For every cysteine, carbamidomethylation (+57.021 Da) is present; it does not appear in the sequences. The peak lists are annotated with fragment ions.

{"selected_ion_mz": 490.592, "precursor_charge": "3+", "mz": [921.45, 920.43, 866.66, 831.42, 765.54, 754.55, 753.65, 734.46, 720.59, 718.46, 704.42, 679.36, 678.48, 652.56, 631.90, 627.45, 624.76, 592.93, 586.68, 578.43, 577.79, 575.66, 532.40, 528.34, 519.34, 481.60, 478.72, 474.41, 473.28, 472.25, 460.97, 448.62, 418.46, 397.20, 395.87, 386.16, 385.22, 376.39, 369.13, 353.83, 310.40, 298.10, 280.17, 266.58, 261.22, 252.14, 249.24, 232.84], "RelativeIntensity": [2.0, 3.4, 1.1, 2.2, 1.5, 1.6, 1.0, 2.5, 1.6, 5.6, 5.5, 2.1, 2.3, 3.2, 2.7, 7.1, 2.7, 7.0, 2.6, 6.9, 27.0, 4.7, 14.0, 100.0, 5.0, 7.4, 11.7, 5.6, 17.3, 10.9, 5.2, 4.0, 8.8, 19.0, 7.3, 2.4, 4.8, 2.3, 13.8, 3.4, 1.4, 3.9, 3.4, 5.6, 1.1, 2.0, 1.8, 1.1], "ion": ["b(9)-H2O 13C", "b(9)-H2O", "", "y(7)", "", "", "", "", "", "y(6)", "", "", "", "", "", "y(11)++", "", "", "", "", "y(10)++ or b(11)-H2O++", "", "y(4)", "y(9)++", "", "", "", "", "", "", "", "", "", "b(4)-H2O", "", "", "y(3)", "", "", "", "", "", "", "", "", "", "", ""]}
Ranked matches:
- ESVVSHIGEFSLR(+10.01) (99%)
Modified residues: a heavy SILAC label on R13; Formula: C58[13C]6H102N14[15N]4O21; Calculated mass: 1468.7550 Da; Bond coverage: 6 of 12; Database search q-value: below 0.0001; Order not shown by the fragments: E1-S2, S5-H6, G8-E9, S11-R13

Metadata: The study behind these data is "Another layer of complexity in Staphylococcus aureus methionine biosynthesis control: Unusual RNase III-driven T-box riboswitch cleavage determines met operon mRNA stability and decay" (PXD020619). The sample was sourced from Staphylococcus aureus subsp. aureus str. Newman. The study examines how a T-box riboswitch and RNase III/RNase J-mediated RNA decay control the methionine biosynthesis operon metICFE-mdh in Staphylococcus aureus. For proteomics, bacteria grown in chemically defined medium without methionine were given methionine and sampled over time, both for label-free protein quantification and for protein half-life determination by a SILAC-style heavy/light arginine and lysine medium switch. Sample details: strain: Newman; material: cells; medium: chemically defined medium without methionine; treatment: methionine addition after methionine deprivation; dose: 10 mM methionine. The protease used was trypsin. Fragment m/z values are accurate only to about 0.5.